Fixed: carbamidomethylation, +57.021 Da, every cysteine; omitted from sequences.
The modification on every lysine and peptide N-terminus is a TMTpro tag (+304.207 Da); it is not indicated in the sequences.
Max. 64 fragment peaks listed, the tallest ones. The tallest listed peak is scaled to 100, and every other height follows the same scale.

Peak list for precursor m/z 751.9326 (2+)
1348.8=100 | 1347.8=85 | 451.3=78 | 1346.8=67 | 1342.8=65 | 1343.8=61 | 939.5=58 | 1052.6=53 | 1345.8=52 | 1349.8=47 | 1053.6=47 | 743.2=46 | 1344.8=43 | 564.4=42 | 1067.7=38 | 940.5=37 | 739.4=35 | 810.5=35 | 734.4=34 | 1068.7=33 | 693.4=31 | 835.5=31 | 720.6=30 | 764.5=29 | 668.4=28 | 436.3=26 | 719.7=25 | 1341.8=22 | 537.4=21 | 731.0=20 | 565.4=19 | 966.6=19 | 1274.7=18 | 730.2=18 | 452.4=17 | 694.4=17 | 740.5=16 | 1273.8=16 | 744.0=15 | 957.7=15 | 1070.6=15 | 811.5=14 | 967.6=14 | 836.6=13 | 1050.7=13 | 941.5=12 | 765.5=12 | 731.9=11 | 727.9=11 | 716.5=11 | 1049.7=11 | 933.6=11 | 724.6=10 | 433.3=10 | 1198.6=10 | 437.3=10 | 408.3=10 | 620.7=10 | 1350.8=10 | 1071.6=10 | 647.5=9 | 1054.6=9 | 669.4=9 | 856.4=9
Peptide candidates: {"MTMAAEIK": "99%"}
Formula: C53[13C]14H117N11[15N]4O18S2
Precursor error: +0.9 ppm
Share of listed intensity explained: 44%
Bonds covered: 7 of 7
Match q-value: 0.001
Precursor neutral mass: 1501.851 Da
Cleavage: one end was not made by the enzyme
Identified fragments: 408.3 a1; 433.3 y1-H2O; 436.3 b1; 437.3 b1 isotope; 451.3 y1; 452.4 y1 isotope; 537.4 b2; 564.4 y2; 565.4 y2 isotope; 668.4 b3; 669.4 b3 isotope; 693.4 y3; 694.4 y3 isotope; 739.4 b4; 740.5 b4 isotope; 743.2 parent-H2O++; 764.5 y4; 765.5 y4 isotope; 810.5 b5; 811.5 b5 isotope; 835.5 y5; 836.6 y5 isotope; 939.5 b6; 940.5 b6 isotope; 966.6 y6; 967.6 y6 isotope; 1052.6 b7; 1067.7 y7

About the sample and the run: Sample species: Homo sapiens. Conditions of this sample: material: retina (macular punch inferior to fovea); mixed in multiplex: post-mortem interval 12 h and 18 h, 7 donors; fraction: high pH fraction 29% acetonitrile. Proteolytic enzyme: trypsin. Mass spectrometer: Orbitrap Eclipse. Fragmentation method: CID. The fragment scans are low resolution (about ±0.5 m/z).